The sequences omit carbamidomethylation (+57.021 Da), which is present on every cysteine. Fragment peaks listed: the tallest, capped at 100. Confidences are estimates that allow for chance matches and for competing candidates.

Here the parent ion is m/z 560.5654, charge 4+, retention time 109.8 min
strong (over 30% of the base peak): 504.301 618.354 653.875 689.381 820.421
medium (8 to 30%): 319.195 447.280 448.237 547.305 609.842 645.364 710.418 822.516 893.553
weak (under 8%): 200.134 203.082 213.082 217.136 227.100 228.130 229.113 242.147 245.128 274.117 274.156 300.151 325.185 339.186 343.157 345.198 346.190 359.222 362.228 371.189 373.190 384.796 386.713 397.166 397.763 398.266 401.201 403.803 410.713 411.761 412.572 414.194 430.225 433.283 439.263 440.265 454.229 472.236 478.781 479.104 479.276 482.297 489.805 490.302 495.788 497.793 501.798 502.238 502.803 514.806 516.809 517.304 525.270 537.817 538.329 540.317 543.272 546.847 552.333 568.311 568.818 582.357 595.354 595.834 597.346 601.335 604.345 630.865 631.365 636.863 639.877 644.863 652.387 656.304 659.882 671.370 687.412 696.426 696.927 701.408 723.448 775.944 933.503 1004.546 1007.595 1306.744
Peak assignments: [(319.195, "y3"), (448.237, "y4"), (547.305, "y5"), (274.156, "y5++"), (689.381, "y7"), (345.198, "y7++"), (820.421, "y8"), (410.713, "y8++"), (933.503, "y9"), (1004.546, "y10"), (671.370, "y19+++"), (723.448, "b6"), (362.228, "b6++"), (822.516, "b7"), (411.761, "b7++"), (893.553, "b8"), (447.280, "b8++"), (1007.595, "b9"), (504.301, "b9++"), (412.572, "b11+++"), (1306.744, "b12"), (653.875, "b12++"), (710.418, "b13++"), (775.944, "b14++"), (430.225, "y4-H2O"), (495.788, "b9-NH3++"), (552.333, "b10-NH3++"), (609.842, "b11-NH3++"), (644.863, "b12-H2O++"), (645.364, "b12-NH3++"), (701.408, "b13-H2O++"), (227.100, "int(PE)"), (242.147, "int(AAV)"), (300.151, "int(LDA)"), (343.157, "int(NLD)"), (371.189, "int(AAVE)"), (373.190, "int(MAAV)"), (401.201, "int(AVET)"), (414.194, "int(ANLD)")]
Likeliest peptide: KVRPELVANLDALMAAVETAK (prob. 99%)
Modified residues: none; Molecular formula: C98H171N27O30S; Monoisotopic mass: 2238.2406 Da; Mass error: -3.6 ppm; Explained intensity: 61%; Cleavages seen: 12 of 20; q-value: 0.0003; Protein match: Phage particle protein (gp48, A9J7E5); Observed mass: 2238.232 Da; Order not shown by the fragments: K1-V2, R3-L6, L10-D11, T19-K21

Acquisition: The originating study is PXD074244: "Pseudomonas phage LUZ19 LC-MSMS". In terms of species, the sample is from Pseudomonas phage LUZ19. Digestion enzyme: trypsin. These spectra were measured on impact II.